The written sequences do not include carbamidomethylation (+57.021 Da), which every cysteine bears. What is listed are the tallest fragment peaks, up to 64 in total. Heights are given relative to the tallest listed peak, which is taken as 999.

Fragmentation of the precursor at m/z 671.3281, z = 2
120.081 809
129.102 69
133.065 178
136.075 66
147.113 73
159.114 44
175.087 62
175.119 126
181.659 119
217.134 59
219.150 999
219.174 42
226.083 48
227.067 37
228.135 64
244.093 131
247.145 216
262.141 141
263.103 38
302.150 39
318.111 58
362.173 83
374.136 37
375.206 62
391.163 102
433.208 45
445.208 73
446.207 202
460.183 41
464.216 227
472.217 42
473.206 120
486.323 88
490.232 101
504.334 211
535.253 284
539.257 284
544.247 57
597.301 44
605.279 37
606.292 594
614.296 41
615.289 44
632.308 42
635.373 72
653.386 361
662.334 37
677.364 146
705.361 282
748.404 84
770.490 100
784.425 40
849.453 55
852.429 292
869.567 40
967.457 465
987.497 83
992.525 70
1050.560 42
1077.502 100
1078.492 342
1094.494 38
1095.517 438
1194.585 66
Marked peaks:
mz,ion
147.113,y1 +K
262.141,y2 +D
464.216,y3 +W[Oxidation]
535.253,y4 +A
606.292,y5 +A
705.361,y6 +V
852.429,y7 +F
967.457,y8 +D
1095.517,y9 +Q
1194.585,y10 +V
247.145,b2 +FV
375.206,b3 +Q
490.232,b4 +D
129.102,y1-H2O
446.207,y3-H2O
1077.502,y9-H2O
1078.492,y9-NH3
539.257,y9-H2O 2+
472.217,b4-H2O
473.206,b4-NH3
219.150,a2
228.135,int(VQ)
244.093,int(QD)
263.103,int(DF)
318.111,int(W[Oxidation]D)
362.173,int(DFV)
391.163,int(QDF)
433.208,int(DFVA)
460.183,int(AAW[Oxidation]D)
120.081,F immonium
Best hit: FVQDFVAAW[Oxidation]DK (highly likely)
Theoretical neutral mass: 1340.6401 Da | Explained intensity: 72% | Protein's organism: Mycobacterium tuberculosis

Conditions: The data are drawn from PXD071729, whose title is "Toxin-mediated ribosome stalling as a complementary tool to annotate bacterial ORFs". Species: Mycobacterium tuberculosis H37Rv. Digested with trypsin. Source instrument: Orbitrap Eclipse.